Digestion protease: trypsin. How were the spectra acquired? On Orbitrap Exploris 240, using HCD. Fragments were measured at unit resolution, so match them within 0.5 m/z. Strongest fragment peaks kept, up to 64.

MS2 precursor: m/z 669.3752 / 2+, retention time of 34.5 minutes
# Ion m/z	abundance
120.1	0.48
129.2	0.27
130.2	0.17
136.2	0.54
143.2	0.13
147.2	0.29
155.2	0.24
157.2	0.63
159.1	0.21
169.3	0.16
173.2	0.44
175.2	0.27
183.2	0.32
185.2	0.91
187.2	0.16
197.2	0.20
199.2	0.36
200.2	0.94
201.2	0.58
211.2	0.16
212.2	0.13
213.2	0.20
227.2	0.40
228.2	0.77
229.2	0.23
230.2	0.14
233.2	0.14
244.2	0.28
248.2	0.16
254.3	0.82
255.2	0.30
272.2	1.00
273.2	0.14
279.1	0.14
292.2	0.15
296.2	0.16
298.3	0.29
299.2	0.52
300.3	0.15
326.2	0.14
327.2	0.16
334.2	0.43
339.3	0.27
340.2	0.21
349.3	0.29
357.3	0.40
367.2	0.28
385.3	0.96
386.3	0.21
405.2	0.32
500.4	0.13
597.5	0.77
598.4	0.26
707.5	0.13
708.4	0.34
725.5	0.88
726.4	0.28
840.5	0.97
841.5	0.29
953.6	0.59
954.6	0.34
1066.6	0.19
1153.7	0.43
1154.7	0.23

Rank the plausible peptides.
IASLLDQPDLPR
Chance of being right: 99%
Alternative assignments: none

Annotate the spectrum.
[(175.2, "y1"), (500.4, "y4"), (597.5, "y5"), (725.5, "y6"), (840.5, "y7"), (953.6, "y8"), (1153.7, "y10"), (185.2, "b2"), (707.5, "y6-H2O"), (157.2, "a2"), (244.2, "a3"), (357.3, "a4"), (254.3, "b3-H2O or y2-H2O"), (272.2, "y2 or b3"), (367.2, "b4-H2O or y3-H2O"), (385.3, "y3 or b4"), (1066.6, "y9 or b10"), (598.4, "y5 13C"), (726.4, "y6 13C"), (841.5, "y7 13C"), (954.6, "y8 13C"), (1154.7, "y10 13C")]